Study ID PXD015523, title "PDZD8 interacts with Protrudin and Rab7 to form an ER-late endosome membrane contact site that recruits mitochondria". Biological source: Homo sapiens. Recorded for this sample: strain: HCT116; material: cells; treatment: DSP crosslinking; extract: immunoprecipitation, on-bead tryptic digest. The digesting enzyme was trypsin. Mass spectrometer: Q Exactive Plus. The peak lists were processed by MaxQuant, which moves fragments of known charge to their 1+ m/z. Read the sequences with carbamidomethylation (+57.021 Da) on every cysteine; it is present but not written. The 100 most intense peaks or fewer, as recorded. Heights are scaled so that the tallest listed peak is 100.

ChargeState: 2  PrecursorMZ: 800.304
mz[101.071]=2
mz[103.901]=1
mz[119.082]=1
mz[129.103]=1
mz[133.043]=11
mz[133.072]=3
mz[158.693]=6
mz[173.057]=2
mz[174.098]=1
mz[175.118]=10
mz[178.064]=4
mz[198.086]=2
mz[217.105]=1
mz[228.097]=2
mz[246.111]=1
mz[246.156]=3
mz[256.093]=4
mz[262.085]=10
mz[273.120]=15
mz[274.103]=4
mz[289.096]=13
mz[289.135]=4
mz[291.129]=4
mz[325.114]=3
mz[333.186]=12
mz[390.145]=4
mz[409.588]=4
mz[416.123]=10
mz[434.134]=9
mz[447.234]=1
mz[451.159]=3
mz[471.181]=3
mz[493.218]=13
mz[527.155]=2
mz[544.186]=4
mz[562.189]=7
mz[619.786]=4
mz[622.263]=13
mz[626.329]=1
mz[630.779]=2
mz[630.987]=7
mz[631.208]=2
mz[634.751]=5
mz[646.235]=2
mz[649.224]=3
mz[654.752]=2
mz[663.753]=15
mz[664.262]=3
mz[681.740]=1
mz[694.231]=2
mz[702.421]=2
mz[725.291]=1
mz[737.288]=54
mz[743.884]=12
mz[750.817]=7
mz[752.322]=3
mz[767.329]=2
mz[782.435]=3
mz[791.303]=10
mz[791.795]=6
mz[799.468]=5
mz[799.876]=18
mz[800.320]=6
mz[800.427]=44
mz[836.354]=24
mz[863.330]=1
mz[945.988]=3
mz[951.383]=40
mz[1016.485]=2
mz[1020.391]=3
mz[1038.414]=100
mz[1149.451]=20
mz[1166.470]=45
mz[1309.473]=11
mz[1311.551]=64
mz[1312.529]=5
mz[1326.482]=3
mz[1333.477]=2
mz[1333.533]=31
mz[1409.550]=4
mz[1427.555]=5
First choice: GDTCQSDVDECSAR
Est. probability: 0.99
Elemental formula: C58H94N20O29S2
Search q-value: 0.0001
Organism: Homo sapiens
Precursor neutral mass: 1598.593 Da
Order not shown by the fragments: G1-D2
Ions assigned: 101.07 imm(Q); 133.04 imm(C(cam)); 173.06 b2; 175.12 y1; 246.11 a3; 246.16 y2; 256.09 b3-H2O; 262.09 TC internal; 274.10 b3; 289.10 CQ internal; 333.19 y3; 390.15 TCQ internal; 416.12 b4-H2O; 434.13 b4; 493.22 y4; 544.19 b5-H2O; 562.19 b5; 622.26 y5; 631.21 b6-H2O; 649.22 b6; 654.75 y11-H2O^2; 663.75 y11^2; 737.29 y6; 791.30 prec-H2O^2; 836.35 y7; 863.33 b8; 951.38 y8; 1020.39 y9-H2O; 1038.41 y9; 1149.45 y10-NH3; 1166.47 y10; 1309.47 y11-NH3; 1409.55 y12-H2O; 1427.56 y12